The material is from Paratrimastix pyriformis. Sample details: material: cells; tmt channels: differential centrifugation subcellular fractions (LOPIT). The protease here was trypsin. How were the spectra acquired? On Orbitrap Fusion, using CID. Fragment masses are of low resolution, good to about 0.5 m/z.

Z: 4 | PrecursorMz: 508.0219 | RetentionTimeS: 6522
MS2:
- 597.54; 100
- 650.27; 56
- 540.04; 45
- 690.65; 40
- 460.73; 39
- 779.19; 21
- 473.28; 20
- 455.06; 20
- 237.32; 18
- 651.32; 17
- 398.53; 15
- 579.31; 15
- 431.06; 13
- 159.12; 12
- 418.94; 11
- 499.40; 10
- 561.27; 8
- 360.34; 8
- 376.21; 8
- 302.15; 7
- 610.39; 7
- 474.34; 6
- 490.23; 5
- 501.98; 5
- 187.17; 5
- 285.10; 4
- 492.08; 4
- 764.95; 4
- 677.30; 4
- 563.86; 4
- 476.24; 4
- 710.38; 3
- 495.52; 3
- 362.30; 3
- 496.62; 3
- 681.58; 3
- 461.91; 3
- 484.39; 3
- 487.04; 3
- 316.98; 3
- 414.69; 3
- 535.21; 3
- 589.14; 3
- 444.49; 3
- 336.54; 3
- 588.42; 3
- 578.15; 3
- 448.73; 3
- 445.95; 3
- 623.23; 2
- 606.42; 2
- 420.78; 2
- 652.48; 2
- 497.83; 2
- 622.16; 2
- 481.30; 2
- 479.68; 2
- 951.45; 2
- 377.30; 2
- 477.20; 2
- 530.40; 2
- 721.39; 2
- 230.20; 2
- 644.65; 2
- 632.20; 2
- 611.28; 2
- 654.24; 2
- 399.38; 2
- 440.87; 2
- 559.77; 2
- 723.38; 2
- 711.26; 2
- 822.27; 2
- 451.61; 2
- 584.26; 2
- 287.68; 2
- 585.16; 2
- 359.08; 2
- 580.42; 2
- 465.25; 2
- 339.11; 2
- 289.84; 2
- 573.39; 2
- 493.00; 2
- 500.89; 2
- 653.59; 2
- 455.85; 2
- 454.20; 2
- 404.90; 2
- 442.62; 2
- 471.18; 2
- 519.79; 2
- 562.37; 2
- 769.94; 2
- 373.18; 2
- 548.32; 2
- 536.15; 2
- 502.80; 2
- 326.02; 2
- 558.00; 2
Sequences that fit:
  [TMT6plex]-FDSAWDAFHLHPK[TMT6plex]	99%
Modified residues: a TMT 6/10/11-plex tag on the N-terminus and a TMT 6/10/11-plex tag on K13
Formula: C91[13C]8H139N21[15N]2O23
Calculated monoisotopic mass: 2028.0623 Da
Mass error: -1.9 ppm
Source protein: ATP-dependent RNA helicase (PAPYR_8558, A0ABQ8UAC5)
Location: 13-25
Taxon: Paratrimastix pyriformis
Residues the ladder does not order: F1-S3, A7-F8, H9-L10
Annotated peaks:
- y8 2+, 597.54
- b4, 650.27
- y7 2+, 540.04
- y9 2+, 690.65
- y9 3+, 460.73
- b11 2+, 779.19
- y2, 473.28
- y2 2+, 237.32
- b4 13C, 651.32
- y8 3+, 398.53
- b3, 579.31
- y5 2+, 431.06
- W immonium, 159.12
- b5 2+, 418.94
- b3-H2O, 561.27
- y7 3+, 360.34
- y1, 376.21
- y3, 610.39
- y2 13C, 474.34
- b6 2+, 476.24
- b10 2+, 710.38
- b6, 951.45
- y3 13C, 611.28
- b3 13C, 580.42
- b3-H2O 13C, 562.37